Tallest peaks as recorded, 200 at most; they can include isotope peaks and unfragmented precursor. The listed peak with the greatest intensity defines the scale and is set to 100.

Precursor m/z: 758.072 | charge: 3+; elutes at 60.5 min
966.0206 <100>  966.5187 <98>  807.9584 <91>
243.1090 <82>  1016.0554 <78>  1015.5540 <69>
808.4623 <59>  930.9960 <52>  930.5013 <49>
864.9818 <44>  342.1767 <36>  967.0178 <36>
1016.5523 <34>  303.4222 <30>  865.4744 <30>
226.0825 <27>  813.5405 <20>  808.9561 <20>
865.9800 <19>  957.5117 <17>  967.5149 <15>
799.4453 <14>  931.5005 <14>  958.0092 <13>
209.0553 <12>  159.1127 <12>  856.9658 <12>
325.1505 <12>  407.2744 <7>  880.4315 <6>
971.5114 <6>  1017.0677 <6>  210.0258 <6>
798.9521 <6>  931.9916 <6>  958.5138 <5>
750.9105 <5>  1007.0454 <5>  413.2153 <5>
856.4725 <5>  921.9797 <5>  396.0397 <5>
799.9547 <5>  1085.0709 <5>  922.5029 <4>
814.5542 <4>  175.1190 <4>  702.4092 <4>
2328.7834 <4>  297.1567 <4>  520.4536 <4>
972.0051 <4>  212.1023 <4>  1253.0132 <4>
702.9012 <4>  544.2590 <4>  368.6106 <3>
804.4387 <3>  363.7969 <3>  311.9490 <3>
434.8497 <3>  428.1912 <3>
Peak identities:
175.12  y1+ +R
813.54  y7+
407.27  y7++
702.41  y12++
807.96  y14++ +PN
864.98  y15++ +N
930.50  y16++ +M
966.02  y17++ +A
1015.55  y18++ +V
243.11  b2+ +NQ
342.18  b3+ +V
413.22  b4+ +A
544.26  b5+ +M
750.91  y13-NH3++
798.95  y14-H2O++
799.45  y14-NH3++
856.47  y15-NH3++
921.98  y16-NH3++
957.51  y17-NH3++
1007.05  y18-NH3++
226.08  b2-NH3+
325.15  b3-NH3+
212.10  int(NP)
808.46  y14++ iso1
931.00  y16++ iso1
931.50  y16++ iso2
958.01  y17-NH3++ iso1
958.51  y17-NH3++ iso2
966.52  y17++ iso1
967.02  y17++ iso2
967.51  y17++ iso3
1016.06  y18++ iso1
1016.55  y18++ iso2
Candidate sequences:
1. NQVAMNPNNTIFDAKRLIGR (90%)
Mods: none
Formula: C97H162N32O29S
Calculated mass: 2271.1906 Da
Bonds covered: 8 of 19
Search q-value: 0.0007
Protein: Heat shock 70 kDa protein cognate 1 (Dvir\GJ11309, B4LC39)
Position in protein: 57-76
Protein's organism: Drosophila virilis
Observed mass: 2271.194 Da
Stretches of unproven order: N1-Q2, P7-N8, N9-D13, A14-G19

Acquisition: This one is from Drosophila virilis. Experimental condition: treatment: FLAG pull-down of MSL2vir-FLAG; extract: anti-FLAG affinity purification, on-bead tryptic digest. Peptides were generated by digestion with trypsin. MS/MS on Q Exactive HF, fragmentation by HCD.